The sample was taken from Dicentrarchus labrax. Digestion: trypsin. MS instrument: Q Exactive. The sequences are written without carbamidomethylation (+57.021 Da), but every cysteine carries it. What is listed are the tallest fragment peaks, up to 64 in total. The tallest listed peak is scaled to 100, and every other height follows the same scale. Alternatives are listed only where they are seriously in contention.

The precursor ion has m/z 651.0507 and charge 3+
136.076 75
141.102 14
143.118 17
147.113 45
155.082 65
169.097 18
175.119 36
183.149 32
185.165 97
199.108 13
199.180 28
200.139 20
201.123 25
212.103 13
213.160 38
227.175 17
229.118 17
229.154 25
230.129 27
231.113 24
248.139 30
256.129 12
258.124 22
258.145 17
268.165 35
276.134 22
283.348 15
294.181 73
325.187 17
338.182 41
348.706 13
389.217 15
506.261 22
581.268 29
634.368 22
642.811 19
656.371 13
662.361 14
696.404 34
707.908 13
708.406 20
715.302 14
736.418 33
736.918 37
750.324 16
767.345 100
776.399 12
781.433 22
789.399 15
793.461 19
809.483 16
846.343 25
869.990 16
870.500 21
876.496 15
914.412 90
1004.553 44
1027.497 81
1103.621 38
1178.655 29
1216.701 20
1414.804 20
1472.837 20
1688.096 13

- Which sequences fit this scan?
  LVGPLGPTLVQTLRPDFK
Match probability: 99%

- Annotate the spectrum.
  * 147.113 = y1
* 294.181 = y2
* 506.261 = y4
* 662.361 = y5
* 876.496 = y7
* 1004.553 = y8
* 1103.621 = y9
* 1216.701 = y10
* 1414.804 = y12
* 707.908 = y12(2+)
* 736.418 = y13(2+)
* 869.990 = y16(2+)
* 213.160 = b2
* 185.165 = a2
* 256.129 = internal-GPT
* 268.165 = internal-GPL
* 325.187 = internal-GPLG
* 708.406 = y12(2+) iso1
* 736.918 = y13(2+) iso1

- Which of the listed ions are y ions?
  y1, y2, y4, y5, y7, y8, y9, y10, y12, y13 and y16.

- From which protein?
  1-acylglycerol-3-phosphate O-acyltransferase ABHD5 (abhd5a, A0A8P4KG74), residues 239 to 256.

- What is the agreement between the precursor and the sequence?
  The m/z calculates to 651.0507, so the error is 0.0 ppm.

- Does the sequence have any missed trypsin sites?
  No.